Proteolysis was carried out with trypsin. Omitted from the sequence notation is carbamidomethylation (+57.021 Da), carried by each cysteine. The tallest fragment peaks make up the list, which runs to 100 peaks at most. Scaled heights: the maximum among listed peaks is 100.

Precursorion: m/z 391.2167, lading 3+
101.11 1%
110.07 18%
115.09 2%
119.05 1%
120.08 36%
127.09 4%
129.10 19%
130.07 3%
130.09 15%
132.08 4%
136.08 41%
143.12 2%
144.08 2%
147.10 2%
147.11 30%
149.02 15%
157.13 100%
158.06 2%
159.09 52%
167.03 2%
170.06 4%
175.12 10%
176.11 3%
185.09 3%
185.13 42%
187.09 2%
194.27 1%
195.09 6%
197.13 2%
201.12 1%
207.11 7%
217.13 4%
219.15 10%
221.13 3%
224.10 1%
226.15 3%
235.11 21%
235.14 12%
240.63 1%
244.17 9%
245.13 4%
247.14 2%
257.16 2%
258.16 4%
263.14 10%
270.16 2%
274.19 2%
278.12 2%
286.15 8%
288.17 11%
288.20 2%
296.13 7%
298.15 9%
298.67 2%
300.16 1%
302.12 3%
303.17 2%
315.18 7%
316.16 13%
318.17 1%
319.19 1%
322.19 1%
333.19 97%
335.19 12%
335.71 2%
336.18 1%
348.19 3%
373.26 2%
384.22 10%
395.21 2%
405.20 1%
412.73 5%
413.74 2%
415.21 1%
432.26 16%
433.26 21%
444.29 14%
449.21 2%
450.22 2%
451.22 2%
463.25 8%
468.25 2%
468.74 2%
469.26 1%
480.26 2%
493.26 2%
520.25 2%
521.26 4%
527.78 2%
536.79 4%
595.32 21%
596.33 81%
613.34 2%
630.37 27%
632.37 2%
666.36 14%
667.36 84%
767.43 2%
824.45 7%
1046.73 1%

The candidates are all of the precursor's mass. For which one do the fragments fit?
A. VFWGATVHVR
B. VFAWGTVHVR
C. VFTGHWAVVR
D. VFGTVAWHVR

Answer C: VFTGHWAVVR. Count of matched b and y ions: 5 for A, 5 for B, 13 for C and 7 for D.

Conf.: 99%
Peak identities:
  159.09 immonium W
  120.08 immonium F
  630.37 y5+
  110.07 immonium H
  444.29 y4+
  175.12 y1+
  384.22 y6++
  219.15 a2+
  463.25 y8++
  296.13 internal-TGH
  824.45 y7+
  412.73 y7++
  536.79 y9++
  348.19 b3+
  613.34 y5-NH3+
  767.43 y6+
  278.12 internal-TGH-H2O
  373.26 y3+
  257.16 y2-NH3+
  527.78 y9-H2O++
  274.19 y2+
  247.14 b2+